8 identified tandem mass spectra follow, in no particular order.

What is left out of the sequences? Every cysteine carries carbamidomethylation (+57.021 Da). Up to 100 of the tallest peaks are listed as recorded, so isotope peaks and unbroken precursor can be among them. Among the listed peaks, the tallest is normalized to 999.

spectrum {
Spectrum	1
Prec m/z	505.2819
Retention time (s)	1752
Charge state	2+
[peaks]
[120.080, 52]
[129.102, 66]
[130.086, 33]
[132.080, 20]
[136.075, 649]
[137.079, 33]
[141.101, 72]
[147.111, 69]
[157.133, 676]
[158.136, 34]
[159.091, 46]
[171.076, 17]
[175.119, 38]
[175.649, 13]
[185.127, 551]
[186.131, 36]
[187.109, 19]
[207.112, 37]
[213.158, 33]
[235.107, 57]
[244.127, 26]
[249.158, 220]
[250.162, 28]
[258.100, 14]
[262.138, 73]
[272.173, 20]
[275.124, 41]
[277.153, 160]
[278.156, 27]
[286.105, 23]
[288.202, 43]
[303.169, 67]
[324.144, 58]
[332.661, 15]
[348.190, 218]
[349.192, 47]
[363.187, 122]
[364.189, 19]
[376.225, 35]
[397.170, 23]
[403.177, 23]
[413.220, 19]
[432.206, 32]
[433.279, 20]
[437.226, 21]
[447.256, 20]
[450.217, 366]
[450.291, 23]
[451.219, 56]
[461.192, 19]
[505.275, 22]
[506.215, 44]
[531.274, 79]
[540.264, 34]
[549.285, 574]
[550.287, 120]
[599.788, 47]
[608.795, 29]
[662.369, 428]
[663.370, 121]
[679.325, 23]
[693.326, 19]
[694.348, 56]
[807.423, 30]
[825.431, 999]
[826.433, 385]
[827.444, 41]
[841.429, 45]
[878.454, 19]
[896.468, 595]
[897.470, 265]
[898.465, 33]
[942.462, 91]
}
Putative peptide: IAYLVSTDK (prob. 0.99)
Modifications: none | Order not shown by the fragments: none
Matched peaks:
y1: 147.111
y2: 262.138
y3: 363.187
y4: 450.217
y5: 549.285
y6: 662.369
y7: 825.431
y7(2+): 413.220
y8: 896.468
b2: 185.127
b3: 348.190
y1-H2O: 129.102
y1-NH3: 130.086
y2-H2O: 244.127
y4-H2O: 432.206
y5-H2O: 531.274
y7-H2O: 807.423
y8-H2O: 878.454
a2: 157.133
int. VS: 187.109
int. AY-CO: 207.112
int. LV: 213.158
int. AY: 235.107
int. YL-CO: 249.158
int. YL: 277.153
int. VSTD: 403.177
int. AYLV: 447.256
immonium Y: 136.075
immonium Y isotope: 137.079
a2 isotope: 158.136
b2 isotope: 186.131
int. YL-CO isotope: 250.162
int. YL isotope: 278.156
b3 isotope: 349.192
y3 isotope: 364.189
y4 isotope: 451.219
y5 isotope: 550.287
y6 isotope: 663.370
y7 isotope: 826.433
y7 2nd isotope: 827.444
y8 isotope: 897.470
y8 2nd isotope: 898.465

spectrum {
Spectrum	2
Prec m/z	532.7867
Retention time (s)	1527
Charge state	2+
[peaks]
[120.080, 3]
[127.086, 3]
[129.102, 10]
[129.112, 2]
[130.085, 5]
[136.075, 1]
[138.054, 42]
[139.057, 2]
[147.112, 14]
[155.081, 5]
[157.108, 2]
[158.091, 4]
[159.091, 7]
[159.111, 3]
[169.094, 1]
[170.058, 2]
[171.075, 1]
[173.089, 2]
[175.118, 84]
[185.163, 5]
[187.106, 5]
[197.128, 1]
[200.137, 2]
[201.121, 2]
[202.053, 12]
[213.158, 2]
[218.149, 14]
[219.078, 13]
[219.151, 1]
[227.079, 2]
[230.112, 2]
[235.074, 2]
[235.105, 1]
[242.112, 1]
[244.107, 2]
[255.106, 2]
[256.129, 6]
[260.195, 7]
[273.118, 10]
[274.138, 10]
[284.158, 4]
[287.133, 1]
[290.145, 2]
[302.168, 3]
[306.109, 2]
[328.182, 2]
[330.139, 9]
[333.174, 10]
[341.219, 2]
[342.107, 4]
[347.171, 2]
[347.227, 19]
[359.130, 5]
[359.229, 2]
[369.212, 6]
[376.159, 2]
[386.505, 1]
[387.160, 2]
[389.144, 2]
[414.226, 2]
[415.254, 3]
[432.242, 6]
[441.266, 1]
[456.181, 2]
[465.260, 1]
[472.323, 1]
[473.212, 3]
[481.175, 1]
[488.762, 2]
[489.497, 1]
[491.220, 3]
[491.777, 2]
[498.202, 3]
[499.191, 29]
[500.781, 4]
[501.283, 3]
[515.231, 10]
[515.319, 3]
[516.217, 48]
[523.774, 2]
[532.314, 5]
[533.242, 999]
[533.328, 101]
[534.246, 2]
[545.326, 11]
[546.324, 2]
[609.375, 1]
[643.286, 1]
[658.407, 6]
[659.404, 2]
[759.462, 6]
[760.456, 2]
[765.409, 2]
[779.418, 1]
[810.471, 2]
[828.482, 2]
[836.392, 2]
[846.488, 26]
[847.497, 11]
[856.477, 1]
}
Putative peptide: AM(ox)STILVDAK (prob. 0.99)
Modifications: oxidation on M2 | Order not shown by the fragments: A1-M2
Matched peaks:
y1: 147.112
y2: 218.149
y3: 333.174
y4: 432.242
y5: 545.326
y6: 658.407
y7: 759.462
y8: 846.488
b2: 219.078
b3: 306.109
y1-H2O: 129.102
y1-NH3: 130.085
y2-H2O: 200.137
y2-NH3: 201.121
y8-H2O: 828.482
b2-CH4SO: 155.081
b3-CH4SO: 242.112
b4-H2O: 389.144
p-CH4SO(2+): 500.781
p-H2O(2+): 523.774
int. STI-H2O: 284.158
int. STI: 302.168
int. STIL: 415.254
int. ILVD: 441.266
y2 isotope: 219.151
p-CH4SO(2+) isotope: 501.283
y8 isotope: 847.497

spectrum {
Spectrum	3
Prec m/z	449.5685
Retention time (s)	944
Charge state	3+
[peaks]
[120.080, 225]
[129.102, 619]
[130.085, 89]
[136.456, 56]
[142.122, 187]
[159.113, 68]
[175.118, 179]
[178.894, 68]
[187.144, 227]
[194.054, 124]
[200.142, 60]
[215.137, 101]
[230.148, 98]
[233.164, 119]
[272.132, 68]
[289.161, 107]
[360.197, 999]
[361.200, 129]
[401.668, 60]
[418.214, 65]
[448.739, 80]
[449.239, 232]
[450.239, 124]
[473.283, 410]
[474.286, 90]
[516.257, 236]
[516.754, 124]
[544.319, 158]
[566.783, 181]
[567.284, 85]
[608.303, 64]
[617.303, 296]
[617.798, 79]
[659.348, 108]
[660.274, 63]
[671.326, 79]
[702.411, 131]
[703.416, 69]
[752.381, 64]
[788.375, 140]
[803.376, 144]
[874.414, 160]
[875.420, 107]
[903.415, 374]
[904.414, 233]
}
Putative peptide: LTTKDEDAIANR (prob. 0.99)
Modifications: none | Order not shown by the fragments: none
Matched peaks:
y1: 175.118
y2: 289.161
y3: 360.197
y4: 473.283
y5: 544.319
y6: 659.348
y7: 788.375
y8: 903.415
y9(2+): 516.257
y10(2+): 566.783
y11(2+): 617.303
b2: 215.137
b7: 803.376
b8: 874.414
y2-NH3: 272.132
y11-H2O(2+): 608.303
b6-NH3: 671.326
a2: 187.144
int. TK: 230.148
y3 isotope: 361.200
y4 isotope: 474.286
y9(2+) isotope: 516.754
y10(2+) isotope: 567.284
b8 isotope: 875.420
y8 isotope: 904.414

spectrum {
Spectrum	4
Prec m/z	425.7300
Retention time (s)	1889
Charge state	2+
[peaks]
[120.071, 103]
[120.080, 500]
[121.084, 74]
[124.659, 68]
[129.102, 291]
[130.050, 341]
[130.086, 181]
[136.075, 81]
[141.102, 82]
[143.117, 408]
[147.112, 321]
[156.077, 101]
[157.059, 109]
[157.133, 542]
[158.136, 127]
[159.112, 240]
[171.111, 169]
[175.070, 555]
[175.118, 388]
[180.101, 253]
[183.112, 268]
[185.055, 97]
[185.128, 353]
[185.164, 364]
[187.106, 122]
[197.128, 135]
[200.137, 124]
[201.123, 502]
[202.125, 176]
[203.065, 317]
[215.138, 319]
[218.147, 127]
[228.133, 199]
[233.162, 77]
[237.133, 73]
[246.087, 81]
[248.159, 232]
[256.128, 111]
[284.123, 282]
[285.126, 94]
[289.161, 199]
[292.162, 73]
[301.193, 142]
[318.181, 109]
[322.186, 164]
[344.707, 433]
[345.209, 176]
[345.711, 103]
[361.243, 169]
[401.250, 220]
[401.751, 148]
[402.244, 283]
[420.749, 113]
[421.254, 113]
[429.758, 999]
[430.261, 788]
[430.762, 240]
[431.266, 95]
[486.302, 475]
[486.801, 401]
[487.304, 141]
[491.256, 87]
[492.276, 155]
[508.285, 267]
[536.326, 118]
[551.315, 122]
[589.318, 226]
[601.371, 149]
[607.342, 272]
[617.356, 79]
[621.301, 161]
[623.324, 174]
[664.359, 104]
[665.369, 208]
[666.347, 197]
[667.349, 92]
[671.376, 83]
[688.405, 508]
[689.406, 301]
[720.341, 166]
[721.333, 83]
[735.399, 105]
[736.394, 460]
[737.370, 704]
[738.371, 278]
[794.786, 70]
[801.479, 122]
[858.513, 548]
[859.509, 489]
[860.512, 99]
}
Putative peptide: LNMMLTK (prob. 0.90)
Modifications: none | Order not shown by the fragments: none
Matched peaks:
y1: 147.112
y2: 248.159
y3: 361.243
y4: 492.276
y5: 623.324
y6: 737.370
b2: 228.133
y1-H2O: 129.102
y1-NH3: 130.086
y6-NH3: 720.341
a2: 200.137
y6 isotope: 738.371

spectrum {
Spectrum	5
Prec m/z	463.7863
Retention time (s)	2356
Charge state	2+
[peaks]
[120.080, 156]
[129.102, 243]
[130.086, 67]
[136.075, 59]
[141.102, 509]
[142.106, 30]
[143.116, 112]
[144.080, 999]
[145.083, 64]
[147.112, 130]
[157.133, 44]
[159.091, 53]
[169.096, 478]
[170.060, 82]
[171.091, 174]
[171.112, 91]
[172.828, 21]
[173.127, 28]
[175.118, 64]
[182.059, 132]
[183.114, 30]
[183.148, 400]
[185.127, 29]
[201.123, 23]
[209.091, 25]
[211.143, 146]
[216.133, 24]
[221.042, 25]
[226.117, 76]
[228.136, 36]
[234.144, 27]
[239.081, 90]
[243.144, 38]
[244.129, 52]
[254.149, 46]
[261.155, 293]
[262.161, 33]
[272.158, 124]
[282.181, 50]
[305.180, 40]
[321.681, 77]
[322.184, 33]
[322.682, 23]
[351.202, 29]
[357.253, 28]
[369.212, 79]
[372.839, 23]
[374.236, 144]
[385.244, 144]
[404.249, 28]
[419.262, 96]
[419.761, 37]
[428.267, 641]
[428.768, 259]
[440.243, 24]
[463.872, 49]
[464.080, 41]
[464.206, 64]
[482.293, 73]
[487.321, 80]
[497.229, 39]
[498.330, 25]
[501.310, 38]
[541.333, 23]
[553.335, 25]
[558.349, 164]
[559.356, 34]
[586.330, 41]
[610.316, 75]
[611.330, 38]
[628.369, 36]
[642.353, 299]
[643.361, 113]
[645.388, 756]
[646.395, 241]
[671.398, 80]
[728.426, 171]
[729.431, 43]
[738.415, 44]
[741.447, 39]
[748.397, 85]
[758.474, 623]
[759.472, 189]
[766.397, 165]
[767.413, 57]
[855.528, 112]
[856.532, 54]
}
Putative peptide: APLSALLNK (prob. 0.99)
Modifications: none | Order not shown by the fragments: none
Matched peaks:
y1: 147.112
y2: 261.155
y3: 374.236
y4: 487.321
y6: 645.388
y7: 758.474
y8: 855.528
y8(2+): 428.267
b2: 169.096
b3: 282.181
b4: 369.212
b5: 440.243
b6: 553.335
y1-H2O: 129.102
y1-NH3: 130.086
y2-H2O: 243.144
y2-NH3: 244.129
y5-NH3: 541.333
y6-NH3: 628.369
y7-NH3: 741.447
y8-H2O(2+): 419.262
b4-H2O: 351.202
a2: 141.102
int. AL-CO: 157.133
int. LS-CO: 173.127
int. PL-CO: 183.148
int. AL: 185.127
int. LS: 201.123
int. PL: 211.143
int. LSA-H2O: 254.149
int. LSA: 272.158
int. LSAL: 385.244
int. PLSAL: 482.293
a2 isotope: 142.106
y2 isotope: 262.161
y8-H2O(2+) isotope: 419.761
y8(2+) isotope: 428.768
y6 isotope: 646.395
y7 isotope: 759.472
y8 isotope: 856.532

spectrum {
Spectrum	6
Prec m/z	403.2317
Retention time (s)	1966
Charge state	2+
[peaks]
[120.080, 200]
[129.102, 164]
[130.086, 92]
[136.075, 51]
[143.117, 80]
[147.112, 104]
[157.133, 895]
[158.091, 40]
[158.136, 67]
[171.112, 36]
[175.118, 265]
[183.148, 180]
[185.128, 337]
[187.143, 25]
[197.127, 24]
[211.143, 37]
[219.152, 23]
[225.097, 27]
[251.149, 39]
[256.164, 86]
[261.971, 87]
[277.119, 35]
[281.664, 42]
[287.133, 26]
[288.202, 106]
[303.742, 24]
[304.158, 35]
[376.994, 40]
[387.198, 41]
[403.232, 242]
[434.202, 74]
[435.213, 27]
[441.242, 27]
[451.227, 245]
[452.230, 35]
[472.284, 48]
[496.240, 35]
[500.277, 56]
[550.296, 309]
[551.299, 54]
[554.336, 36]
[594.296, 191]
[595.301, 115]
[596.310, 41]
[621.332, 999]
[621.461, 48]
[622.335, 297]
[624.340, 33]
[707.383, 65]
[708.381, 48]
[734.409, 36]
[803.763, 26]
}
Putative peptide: ALAVFER (prob. 0.99)
Modifications: none | Order not shown by the fragments: none
Matched peaks:
y1: 175.118
y2: 304.158
y3: 451.227
y4: 550.296
y5: 621.332
y6: 734.409
b2: 185.128
b3: 256.164
y1-NH3: 158.091
y2-NH3: 287.133
y3-NH3: 434.202
a2: 157.133
p(2+): 403.232
int. AV-CO: 143.117
int. AV: 171.112
int. FE: 277.119
immonium F: 120.080
a2 isotope: 158.136
y3 isotope: 452.230
y4 isotope: 551.299
y5 isotope: 622.335

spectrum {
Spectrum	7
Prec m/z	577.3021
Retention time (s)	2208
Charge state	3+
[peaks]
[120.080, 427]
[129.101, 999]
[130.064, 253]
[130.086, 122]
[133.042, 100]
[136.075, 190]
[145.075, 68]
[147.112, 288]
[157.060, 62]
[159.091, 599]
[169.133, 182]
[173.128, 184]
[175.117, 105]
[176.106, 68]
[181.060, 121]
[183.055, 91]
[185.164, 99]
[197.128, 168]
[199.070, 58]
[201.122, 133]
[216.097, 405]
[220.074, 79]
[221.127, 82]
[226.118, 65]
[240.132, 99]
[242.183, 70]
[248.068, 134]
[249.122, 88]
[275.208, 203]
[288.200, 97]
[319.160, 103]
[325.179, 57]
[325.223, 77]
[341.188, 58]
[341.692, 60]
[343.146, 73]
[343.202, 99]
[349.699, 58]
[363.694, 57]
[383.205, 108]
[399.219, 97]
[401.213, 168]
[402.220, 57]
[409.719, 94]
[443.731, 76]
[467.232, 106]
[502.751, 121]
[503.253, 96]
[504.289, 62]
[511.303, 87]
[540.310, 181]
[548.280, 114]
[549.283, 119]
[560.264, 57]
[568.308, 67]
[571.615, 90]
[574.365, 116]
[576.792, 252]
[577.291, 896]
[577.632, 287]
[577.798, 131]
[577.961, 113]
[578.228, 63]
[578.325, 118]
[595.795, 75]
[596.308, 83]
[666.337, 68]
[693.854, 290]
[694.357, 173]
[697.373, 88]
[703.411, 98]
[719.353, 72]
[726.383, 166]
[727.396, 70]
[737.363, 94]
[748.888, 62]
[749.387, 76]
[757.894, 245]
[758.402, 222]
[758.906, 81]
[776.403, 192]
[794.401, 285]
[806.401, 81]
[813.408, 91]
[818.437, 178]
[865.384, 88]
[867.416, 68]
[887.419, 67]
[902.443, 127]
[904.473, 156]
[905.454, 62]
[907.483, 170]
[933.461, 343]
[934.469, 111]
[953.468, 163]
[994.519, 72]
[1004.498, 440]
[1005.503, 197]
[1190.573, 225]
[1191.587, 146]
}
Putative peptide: SQKPVWADDEWLKK (prob. 0.99)
Modifications: none | Order not shown by the fragments: S1-Q2, W11-L12
Matched peaks:
y1: 147.112
y2: 275.208
y4: 574.365
y5: 703.411
y6: 818.437
y6(2+): 409.719
y7: 933.461
y7(2+): 467.232
y8: 1004.498
y8(2+): 502.751
y9: 1190.573
y9(2+): 595.795
y11(2+): 693.854
y12(2+): 757.894
b2: 216.097
b4(2+): 221.127
b5: 540.310
b6: 726.383
b6(2+): 363.694
b7(2+): 399.219
y1-H2O: 129.101
y1-NH3: 130.086
y5-H2O(2+): 343.202
y6-NH3(2+): 401.213
y12-H2O(2+): 748.888
y12-NH3(2+): 749.387
y13-NH3(2+): 813.408
b2-NH3: 199.070
b12-H2O(2+): 719.353
p-NH3(3+): 571.615
int. KPV: 325.223
int. PVW: 383.205
int. KPVW: 511.303
immonium W: 159.091
y8(2+) isotope: 503.253
y11(2+) isotope: 694.357
y12(2+) isotope: 758.402
y12(2+) 2nd isotope: 758.906
y7 isotope: 934.469
y8 isotope: 1005.503

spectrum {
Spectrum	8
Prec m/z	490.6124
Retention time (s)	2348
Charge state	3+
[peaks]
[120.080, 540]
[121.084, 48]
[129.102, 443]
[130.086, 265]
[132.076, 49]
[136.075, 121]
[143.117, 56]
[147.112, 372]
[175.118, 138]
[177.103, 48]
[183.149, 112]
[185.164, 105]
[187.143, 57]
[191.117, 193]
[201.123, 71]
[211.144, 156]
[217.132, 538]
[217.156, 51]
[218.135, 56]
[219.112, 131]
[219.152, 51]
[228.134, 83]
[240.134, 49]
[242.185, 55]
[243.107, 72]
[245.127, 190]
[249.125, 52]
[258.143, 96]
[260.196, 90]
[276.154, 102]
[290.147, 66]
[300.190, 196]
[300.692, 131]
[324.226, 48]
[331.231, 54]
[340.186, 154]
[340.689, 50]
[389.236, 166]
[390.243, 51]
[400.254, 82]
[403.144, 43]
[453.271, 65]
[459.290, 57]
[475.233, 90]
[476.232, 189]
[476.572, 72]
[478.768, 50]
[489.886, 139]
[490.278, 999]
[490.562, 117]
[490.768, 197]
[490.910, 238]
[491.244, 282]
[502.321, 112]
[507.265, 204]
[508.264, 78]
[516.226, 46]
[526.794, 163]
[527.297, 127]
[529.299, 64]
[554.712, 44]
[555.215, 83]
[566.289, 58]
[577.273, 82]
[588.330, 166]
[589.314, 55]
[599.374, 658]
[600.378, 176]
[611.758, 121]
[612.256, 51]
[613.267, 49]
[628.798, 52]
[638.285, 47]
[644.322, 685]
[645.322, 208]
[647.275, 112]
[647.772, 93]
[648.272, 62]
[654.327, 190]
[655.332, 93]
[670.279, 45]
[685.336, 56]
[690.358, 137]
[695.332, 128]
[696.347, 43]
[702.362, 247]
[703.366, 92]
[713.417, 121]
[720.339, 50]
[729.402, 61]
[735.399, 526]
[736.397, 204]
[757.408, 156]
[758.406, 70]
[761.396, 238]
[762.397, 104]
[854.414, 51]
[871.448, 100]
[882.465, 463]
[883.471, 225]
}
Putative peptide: KLSAEDLNPLIEK (prob. 0.99)
Modifications: none | Order not shown by the fragments: K1-L2, S3-A4
Matched peaks:
y1: 147.112
y2: 276.154
y3: 389.236
y4: 502.321
y5: 599.374
y5(2+): 300.190
y6: 713.417
b2: 242.185
b4: 400.254
b5: 529.299
b6: 644.322
b7: 757.408
b8: 871.448
y1-H2O: 129.102
y1-NH3: 130.086
y2-H2O: 258.143
b8-NH3: 854.414
int. PLI: 324.226
int. SAED: 403.144
int. PLIE: 453.271
y5(2+) isotope: 300.692
y3 isotope: 390.243
y5 isotope: 600.378
b6 isotope: 645.322
b7 isotope: 758.406

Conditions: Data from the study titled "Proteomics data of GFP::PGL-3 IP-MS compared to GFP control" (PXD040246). Biological source: Caenorhabditis elegans. Sample details: material: embryos; treatment: heat stress (26 °C); extract: GFP-Trap immunoprecipitation. Protease for the digest: trypsin. Spectra were acquired by HCD fragmentation; the instrument was Orbitrap Exploris 480.